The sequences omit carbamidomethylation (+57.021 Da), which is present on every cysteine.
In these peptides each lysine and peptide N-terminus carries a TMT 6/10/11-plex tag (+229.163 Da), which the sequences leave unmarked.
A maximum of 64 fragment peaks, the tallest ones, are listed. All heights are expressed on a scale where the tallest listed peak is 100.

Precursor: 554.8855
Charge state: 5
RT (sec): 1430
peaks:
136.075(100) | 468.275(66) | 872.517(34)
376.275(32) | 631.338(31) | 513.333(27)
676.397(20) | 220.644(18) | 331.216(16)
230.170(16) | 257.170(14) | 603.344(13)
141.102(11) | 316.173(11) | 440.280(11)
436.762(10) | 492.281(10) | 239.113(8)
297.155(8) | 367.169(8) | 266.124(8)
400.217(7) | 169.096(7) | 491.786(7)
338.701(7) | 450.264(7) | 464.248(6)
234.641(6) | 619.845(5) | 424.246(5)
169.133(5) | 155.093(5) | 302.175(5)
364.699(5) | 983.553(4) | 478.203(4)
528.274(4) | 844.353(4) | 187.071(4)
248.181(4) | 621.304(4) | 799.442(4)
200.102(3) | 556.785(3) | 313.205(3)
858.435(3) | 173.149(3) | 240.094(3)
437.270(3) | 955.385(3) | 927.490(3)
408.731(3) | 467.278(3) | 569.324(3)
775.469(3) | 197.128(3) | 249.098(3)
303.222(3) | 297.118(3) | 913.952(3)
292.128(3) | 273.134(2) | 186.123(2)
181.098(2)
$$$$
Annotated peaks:
| m/z | ion |
|---|---|
| 376.275 | y1+ +K |
| 513.333 | y2+ +H |
| 257.170 | y2++ |
| 676.397 | y3+ +Y |
| 338.701 | y3++ |
| 775.469 | y4+ +V |
| 872.517 | y5+ +P |
| 436.762 | y5++ |
| 569.324 | y7++ +HQ |
| 619.845 | y8++ +T |
| 858.435 | y12++ |
| 331.216 | b1+ +T |
| 468.275 | b2+ +H |
| 234.641 | b2++ |
| 631.338 | b3+ +Y |
| 316.173 | b3++ |
| 364.699 | b4++ +P |
| 400.217 | b5++ +A |
| 927.490 | b6+ +Q |
| 464.248 | b6++ |
| 528.274 | b7++ +Q |
| 556.785 | b8++ +G |
| 621.304 | b9++ +E |
| 983.553 | y6-NH3+ |
| 492.281 | y6-NH3++ |
| 913.952 | y13-NH3++ |
| 450.264 | b2-H2O+ |
| 303.222 | a1+ |
| 440.280 | a2+ |
| 603.344 | a3+ |
| 141.102 | internal-PA-CO |
| 169.096 | internal-PA |
| 169.133 | internal-PV-CO |
| 187.071 | internal-GE |
| 197.128 | internal-PV |
| 200.102 | internal-AQ |
| 239.113 | internal-TH |
| 266.124 | internal-HQ |
| 292.128 | internal-YQ |
| 297.155 | internal-PAQ |
| 367.169 | internal-QTH |
| 136.075 | Y immonium |
| 230.170 | whole tag |
Proposed peptide: THYPAQQGEYQTHQPVYHK
Reliability: very strong, 99%
Alternative assignments: none
Modified residues: only the fixed ones; Molecular formula: C120[13C]8H186N32[15N]2O35; Calculated monoisotopic mass: 2769.4029 Da; Precursor mass error: -4.2 ppm; Cleavages seen: 16 of 18; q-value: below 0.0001; Source protein: BAG family molecular chaperone regulator 3 (BAG3, O95817); Order taken from the database: Y10-Q11, H13-Q14

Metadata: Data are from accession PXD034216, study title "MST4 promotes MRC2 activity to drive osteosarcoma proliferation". This one is from Homo sapiens. Protein digestion was performed with trypsin. Spectra were acquired by HCD fragmentation; the instrument was Orbitrap Fusion.